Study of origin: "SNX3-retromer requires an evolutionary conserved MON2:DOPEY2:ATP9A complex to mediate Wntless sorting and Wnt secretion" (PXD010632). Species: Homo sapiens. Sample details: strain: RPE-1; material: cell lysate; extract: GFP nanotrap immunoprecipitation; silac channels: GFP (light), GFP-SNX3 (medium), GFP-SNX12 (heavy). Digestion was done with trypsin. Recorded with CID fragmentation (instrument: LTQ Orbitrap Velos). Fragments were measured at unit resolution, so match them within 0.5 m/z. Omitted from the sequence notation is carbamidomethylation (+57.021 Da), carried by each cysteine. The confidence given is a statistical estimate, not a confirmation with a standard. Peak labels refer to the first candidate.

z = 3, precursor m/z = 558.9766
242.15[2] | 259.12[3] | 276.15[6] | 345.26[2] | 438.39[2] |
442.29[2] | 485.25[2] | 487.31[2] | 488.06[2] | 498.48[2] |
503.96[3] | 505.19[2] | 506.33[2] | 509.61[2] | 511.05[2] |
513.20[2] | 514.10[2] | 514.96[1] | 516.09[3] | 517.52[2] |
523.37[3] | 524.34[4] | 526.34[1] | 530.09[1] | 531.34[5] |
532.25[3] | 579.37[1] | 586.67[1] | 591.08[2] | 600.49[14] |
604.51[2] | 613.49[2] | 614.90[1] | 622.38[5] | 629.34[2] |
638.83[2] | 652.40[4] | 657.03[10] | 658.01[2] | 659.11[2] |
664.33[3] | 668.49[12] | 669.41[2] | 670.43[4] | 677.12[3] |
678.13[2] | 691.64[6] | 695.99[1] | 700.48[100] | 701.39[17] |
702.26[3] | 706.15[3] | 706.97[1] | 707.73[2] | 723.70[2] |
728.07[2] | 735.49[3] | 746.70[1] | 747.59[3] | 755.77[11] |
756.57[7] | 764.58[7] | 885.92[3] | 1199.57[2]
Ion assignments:
259.12  b2-NH3
276.15  b2
600.49  y10++
622.38  y5
657.03  y11++
664.33  b6
700.48  y12++
735.49  y6
755.77  y13-H2O++ or y13-NH3++
764.58  y13++
Interpretation: FQSISTEFLALM[+15.9949]K[+8.0142]K[+8.0142] [almost certain]
PTMs: oxidation on M12, a heavy SILAC label on K13 and a heavy SILAC label on K14
Monoisotopic mass: 1673.9033 Da
Precursor mass error: +2.8 ppm
Matched intensity: 52%
Bond coverage: 7 of 13
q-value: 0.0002
Protein match: Cytoplasmic dynein 1 heavy chain 1 (DYNC1H1, Q14204)
Protein positions: 1568-1581
Order not shown by the fragments: S5-T6, E7-F8, A10-K14